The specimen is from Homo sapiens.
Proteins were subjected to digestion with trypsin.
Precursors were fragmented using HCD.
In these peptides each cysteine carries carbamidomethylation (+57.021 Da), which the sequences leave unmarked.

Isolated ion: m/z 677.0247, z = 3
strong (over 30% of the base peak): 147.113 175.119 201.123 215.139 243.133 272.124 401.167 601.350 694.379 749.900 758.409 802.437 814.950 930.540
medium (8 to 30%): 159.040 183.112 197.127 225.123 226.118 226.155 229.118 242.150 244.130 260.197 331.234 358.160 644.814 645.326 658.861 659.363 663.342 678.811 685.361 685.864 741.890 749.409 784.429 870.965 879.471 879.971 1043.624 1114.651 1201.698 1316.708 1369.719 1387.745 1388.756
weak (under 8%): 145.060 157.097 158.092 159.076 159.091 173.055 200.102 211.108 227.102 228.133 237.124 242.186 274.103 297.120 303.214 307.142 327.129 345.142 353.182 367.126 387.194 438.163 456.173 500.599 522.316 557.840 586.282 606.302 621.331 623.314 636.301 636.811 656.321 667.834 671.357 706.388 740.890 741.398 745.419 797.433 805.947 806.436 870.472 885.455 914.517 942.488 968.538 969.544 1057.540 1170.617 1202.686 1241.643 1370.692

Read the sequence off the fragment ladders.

Converting the precursor at m/z 677.0247 (3+) to neutral mass gives 2028.052 Da.

Series: y; read from: C-terminus; start: water plus a proton (19.018):
y1 147.113: +128.095 = K
y2 260.197: +113.084 = L/I
y3 331.234: +71.037 = A
y? 745.419: +414.185 = a gap, left open
y? 802.437: +57.018 = G
y? 930.540: +128.103 = K
y? 1043.624: +113.084 = L/I
y? 1114.651: +71.027 = A
y? 1201.698: +87.047 = S
y? 1316.708: +115.010 = D
y? 1387.745: +71.037 = A
Last y ion to MH+: 641.31 = a gap, left open

The b series is read from the N-terminus and starts from a proton (1.007):
b1 159.040: +158.033 = D with the terminal +43.01
b2 272.124: +113.084 = L/I
b3 401.167: +129.043 = E

Given the precursor mass, the b ion at 401.167 and the y ion at 1387.745 break bonds that are 241.15 apart: a gap consistent with L/I + Q

Partial sequence: (+43.01)-DLE<gap 241.15>ADSALKG<gap 414.185>ALK. Mass does not tell L from I, so L stands for either.

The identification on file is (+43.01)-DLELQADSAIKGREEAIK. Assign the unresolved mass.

LQ weighs 241.143, for the gap of 241.15.
REE weighs 414.186, for the gap of 414.185.
The whole peptide comes to 2028.049 Da, against 2028.052 measured.

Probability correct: 0.99
Annotated peaks:
y1: 147.113
b1: 159.040
internal SA: 159.076
internal QA: 200.102
internal LE-28: 215.139
internal LE-18: 225.123
internal LQ: 242.150
y2-18: 242.186
internal LE: 243.133
a2: 244.130
y2: 260.197
b2: 272.124
internal ADS: 274.103
y3: 331.234
internal ADSA: 345.142
b3: 401.167
y9^2: 522.316
y11^2: 601.350
y12^2: 658.861
y12^2+i: 659.363
y13-17^2: 685.864
y13^2: 694.379
y6: 745.419
y14-18^2: 749.409
y14-17^2: 749.900
y14^2: 758.409
y7-18: 784.429
y7: 802.437
y15-18^2: 805.947
y15-17^2: 806.436
y15^2: 814.950
y16-18^2: 870.472
y16-17^2: 870.965
y16^2: 879.471
y16^2+i: 879.971
y8: 930.540
y9: 1043.624
y10: 1114.651
y11: 1201.698
y12: 1316.708
y13: 1387.745
y13+i: 1388.756